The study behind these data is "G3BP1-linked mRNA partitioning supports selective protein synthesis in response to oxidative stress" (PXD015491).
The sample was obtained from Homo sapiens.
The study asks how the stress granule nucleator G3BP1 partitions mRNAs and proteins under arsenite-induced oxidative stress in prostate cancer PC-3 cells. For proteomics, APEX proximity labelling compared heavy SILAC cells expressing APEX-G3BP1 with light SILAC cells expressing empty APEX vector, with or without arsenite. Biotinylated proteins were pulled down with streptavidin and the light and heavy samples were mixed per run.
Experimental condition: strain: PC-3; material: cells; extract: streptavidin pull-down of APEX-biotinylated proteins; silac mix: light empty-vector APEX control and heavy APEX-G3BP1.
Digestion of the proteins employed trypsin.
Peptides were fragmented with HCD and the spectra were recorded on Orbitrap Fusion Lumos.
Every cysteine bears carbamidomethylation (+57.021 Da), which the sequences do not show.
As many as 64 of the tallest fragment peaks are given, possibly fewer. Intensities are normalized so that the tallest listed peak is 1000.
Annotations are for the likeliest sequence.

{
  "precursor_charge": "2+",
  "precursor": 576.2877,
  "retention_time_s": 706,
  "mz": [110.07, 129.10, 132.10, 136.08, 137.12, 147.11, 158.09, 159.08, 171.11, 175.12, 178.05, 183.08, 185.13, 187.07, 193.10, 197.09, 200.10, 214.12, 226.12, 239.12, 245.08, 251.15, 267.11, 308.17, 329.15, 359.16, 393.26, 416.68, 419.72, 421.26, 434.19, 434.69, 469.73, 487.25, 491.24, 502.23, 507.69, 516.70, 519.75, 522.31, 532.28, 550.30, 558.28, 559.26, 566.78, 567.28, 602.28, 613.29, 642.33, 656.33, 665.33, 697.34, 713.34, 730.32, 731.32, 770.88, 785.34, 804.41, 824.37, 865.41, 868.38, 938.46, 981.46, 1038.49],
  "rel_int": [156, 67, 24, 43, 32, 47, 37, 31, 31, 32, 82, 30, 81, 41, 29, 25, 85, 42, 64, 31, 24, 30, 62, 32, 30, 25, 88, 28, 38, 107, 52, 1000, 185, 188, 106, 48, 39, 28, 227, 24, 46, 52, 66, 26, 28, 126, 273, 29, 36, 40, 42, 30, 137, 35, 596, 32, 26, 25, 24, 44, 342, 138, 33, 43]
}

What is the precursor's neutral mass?
1150.561 Da, from (m/z − 1.00728) × 2.

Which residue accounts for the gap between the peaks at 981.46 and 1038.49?
The separation is 57.03, consistent with glycine (G) at residue mass 57.02.

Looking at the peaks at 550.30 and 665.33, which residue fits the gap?
Here the gap is 115.03, a match for aspartate (D) with its residue mass of 115.03.

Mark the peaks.
y1 +R(+10) at 185.13, y4 +STN at 487.25, y5 +D at 602.28, y6 +E at 731.32, y7 +H at 868.38, y7^2+ at 434.69, y8 +I at 981.46, y8^2+ at 491.24, y9 +G at 1038.49, y9^2+ at 519.75, b2 +LG at 171.11, b4 +IH at 421.26, b5 +E at 550.30, b6 +D at 665.33, a4 at 393.26, a5 at 522.31, parent-H2O^2+ at 567.28, internal-HE-CO at 239.12, internal-ED at 245.08, internal-IH at 251.15, internal-HE at 267.11, internal-GIH at 308.17, Imm-H at 110.07

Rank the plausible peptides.
LGIHEDSTNR(+10)
Match confidence: 99%